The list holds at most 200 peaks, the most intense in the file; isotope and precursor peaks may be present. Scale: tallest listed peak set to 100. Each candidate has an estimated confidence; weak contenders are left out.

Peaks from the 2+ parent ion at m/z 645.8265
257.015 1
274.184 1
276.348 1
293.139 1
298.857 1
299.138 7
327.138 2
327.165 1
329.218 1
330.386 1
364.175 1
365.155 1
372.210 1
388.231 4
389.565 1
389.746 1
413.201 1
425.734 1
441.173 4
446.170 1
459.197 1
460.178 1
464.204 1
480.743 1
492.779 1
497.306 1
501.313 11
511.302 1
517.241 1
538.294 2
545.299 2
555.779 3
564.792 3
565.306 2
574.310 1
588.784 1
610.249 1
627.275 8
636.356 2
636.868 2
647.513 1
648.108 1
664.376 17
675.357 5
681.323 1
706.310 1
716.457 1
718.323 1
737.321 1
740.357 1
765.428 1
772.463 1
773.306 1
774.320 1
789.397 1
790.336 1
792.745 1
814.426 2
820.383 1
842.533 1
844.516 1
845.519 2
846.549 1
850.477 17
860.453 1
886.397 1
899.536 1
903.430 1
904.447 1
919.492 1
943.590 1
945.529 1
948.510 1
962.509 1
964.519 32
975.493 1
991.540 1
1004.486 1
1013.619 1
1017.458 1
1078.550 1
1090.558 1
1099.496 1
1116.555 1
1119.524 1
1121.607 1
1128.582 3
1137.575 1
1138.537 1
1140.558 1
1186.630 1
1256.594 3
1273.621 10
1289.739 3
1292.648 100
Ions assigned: y2 (274.184), a2 (299.138), b2 (327.138), y3 (388.231), b3 (441.173), y4 (501.313), y8-NH3++ (555.779), b4-NH3 (610.249), b4 (627.275), y5 (664.376), b5-NH3 (773.306), b5 (790.336), y6 (850.477), b6-NH3 (886.397), b6 (903.430), y7 (964.519), b7 (1017.458), b8-NH3 (1099.496)
Suggested sequence: YYNK(+58.01)YINVR
Confidence in the match: 75%
Next best: nothing close

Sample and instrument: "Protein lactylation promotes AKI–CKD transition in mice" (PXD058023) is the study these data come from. The sample comes from Mus musculus. Sample conditions: material: kidney. The peptides come from proteins digested with trypsin. Analysis was carried out on timsTOF Pro. The software merged each recognised isotope cluster into one peak at charge 1.